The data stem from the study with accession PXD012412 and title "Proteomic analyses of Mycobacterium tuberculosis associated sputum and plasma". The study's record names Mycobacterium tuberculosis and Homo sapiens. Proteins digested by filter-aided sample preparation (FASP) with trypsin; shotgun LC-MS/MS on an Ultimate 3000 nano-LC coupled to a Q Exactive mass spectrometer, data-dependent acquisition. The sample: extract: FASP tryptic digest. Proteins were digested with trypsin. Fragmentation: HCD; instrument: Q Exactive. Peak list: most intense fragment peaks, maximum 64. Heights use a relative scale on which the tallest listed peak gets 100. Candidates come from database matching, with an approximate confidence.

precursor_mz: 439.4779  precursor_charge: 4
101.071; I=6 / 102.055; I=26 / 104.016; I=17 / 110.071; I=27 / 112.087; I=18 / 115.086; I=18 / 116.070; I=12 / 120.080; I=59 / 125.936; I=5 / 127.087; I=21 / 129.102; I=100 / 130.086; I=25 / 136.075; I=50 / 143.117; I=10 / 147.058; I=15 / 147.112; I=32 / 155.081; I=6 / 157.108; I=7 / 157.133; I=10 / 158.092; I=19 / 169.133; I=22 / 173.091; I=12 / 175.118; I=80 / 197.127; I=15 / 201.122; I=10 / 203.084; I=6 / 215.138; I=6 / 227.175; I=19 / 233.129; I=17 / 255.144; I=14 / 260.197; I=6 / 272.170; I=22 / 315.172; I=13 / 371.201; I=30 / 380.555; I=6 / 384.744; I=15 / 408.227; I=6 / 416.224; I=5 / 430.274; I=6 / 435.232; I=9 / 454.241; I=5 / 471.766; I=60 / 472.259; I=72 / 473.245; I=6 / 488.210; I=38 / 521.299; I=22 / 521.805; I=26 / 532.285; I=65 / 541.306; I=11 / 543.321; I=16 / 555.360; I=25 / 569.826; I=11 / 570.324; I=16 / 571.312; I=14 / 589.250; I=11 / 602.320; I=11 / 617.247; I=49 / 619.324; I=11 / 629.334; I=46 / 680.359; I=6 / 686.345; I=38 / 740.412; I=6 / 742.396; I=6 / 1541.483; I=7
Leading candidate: TRDDEPVC[Propionamide]GRPLGIR (good)
Molecular formula: C72H123N25O24S; Monoisotopic mass: 1753.8894 Da; Precursor mass error: -3.9 ppm; Bond coverage: 7 of 14; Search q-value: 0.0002; From protein: Adipocyte plasma membrane-associated protein (APMAP, Q9HDC9); Taxon: Homo sapiens
Annotation: y1 (175.118) | y8^2 (471.766) | b5 (617.247) | b4 (488.210) | y9^2 isotope (521.805) | imm. E (102.055) | y5 (555.360) | y9^2 (521.299) | y1-NH3 (158.092) | imm. R-NH3 (112.087) | y7^2 (384.744) | a5 (589.250) | y10^2 (569.826) | y1-H2O (157.108)